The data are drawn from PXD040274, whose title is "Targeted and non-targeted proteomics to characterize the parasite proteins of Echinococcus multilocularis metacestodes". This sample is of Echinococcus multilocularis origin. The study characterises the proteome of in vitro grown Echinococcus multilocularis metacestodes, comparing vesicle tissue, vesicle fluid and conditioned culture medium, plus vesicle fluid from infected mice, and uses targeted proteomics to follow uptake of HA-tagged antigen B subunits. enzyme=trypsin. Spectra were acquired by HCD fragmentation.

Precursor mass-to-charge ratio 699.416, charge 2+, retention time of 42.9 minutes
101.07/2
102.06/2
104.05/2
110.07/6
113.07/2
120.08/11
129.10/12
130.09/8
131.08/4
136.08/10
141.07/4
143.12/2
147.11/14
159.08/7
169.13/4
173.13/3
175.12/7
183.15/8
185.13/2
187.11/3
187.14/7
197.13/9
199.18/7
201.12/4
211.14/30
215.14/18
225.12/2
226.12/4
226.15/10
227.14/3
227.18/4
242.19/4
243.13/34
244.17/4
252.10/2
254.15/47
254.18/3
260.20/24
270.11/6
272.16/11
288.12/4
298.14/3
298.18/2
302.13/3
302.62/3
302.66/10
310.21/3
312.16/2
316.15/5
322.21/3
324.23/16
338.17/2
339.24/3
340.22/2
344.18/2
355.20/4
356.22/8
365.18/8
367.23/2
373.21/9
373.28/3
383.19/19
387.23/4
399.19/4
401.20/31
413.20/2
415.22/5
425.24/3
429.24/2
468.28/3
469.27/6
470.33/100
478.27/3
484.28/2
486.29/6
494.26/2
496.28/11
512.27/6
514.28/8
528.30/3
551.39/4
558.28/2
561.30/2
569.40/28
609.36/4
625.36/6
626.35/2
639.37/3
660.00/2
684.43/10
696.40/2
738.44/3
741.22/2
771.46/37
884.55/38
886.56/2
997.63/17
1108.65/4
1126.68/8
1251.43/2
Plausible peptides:
1. GTIEILSDVPLIK 99%
Modified residues: none | Share of listed intensity explained: 78% | Backbone bonds with an ion: 11 of 12 | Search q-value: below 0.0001 | Protein's organism: Echinococcus multilocularis | Order not fixed by the main ion series: G1-T2
Annotated peaks:
- 147.11: y1
- 260.20: y2
- 373.28: y3
- 470.33: y4
- 569.40: y5
- 684.43: y6
- 771.46: y7
- 884.55: y8
- 997.63: y9
- 1126.68: y10
- 159.08: b2
- 272.16: b3
- 401.20: b4
- 514.28: b5
- 129.10: y1-H2O
- 130.09: y1-NH3
- 242.19: y2-H2O
- 141.07: b2-H2O
- 254.15: b3-H2O
- 383.19: b4-H2O
- 496.28: b5-H2O
- 609.36: b6-H2O
- 696.40: b7-H2O
- 131.08: a2
- 244.17: a3
- 373.21: a4
- 486.29: a5
- 169.13: int VP-CO
- 173.13: int LS-CO
- 183.15: int PL-CO
- 187.14: int TI-CO
- 197.13: int VP
- 199.18: int IL-CO
- 201.12: int LS
- 211.14: int PL
- 215.14: int TI
- 225.12: int IE-H2O
- 227.18: int IL
- 243.13: int IE
- 298.14: int LSD-H2O
- 302.13: int SDV
- 310.21: int VPL
- 312.16: int DVP
- 316.15: int LSD
- 324.23: int PLI
- 344.18: int TIE
- 356.22: int IEI
- 399.19: int SDVP
- 415.22: int LSDV
- 425.24: int DVPL
- 429.24: int ILSD
- 102.06: imm. E